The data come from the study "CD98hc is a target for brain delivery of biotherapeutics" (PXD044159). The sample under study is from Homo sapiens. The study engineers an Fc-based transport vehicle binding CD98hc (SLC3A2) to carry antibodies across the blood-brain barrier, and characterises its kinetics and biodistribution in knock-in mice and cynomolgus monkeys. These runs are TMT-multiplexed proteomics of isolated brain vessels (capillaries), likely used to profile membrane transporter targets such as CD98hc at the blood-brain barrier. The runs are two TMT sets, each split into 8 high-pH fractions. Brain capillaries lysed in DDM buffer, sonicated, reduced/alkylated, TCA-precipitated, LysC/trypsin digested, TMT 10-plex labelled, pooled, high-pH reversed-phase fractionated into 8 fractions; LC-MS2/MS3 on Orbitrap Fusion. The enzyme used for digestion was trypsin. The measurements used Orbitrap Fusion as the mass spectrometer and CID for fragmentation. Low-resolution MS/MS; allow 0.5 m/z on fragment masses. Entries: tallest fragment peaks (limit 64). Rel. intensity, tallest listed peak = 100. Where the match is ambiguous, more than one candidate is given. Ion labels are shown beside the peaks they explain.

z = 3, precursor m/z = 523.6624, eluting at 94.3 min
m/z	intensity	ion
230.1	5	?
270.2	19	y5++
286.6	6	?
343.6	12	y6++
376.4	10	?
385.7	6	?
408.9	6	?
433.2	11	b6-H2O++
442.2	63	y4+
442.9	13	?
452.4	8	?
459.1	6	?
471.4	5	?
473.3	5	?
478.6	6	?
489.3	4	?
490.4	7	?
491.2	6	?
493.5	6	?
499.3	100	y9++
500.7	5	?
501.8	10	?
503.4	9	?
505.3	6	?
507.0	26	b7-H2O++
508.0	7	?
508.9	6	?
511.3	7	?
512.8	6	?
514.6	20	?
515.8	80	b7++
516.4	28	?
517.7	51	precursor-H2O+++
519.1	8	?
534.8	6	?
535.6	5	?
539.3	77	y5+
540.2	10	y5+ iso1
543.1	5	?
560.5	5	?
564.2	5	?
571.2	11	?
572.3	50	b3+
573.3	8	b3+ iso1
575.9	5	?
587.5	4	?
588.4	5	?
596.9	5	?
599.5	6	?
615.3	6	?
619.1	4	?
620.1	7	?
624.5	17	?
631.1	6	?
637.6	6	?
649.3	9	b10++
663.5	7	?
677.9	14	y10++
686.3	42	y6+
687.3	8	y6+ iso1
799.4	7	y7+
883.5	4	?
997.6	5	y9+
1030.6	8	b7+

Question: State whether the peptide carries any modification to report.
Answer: Yes, it bears a TMT 6/10/11-plex tag on K3.

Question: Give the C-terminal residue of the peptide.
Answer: R (arginine).

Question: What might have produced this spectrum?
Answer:
1) TLK[+229.1629]PTLFPAVPR [high]

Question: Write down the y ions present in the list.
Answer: y4, y5, y6, y7, y9 and y10.

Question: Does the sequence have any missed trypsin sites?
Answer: No.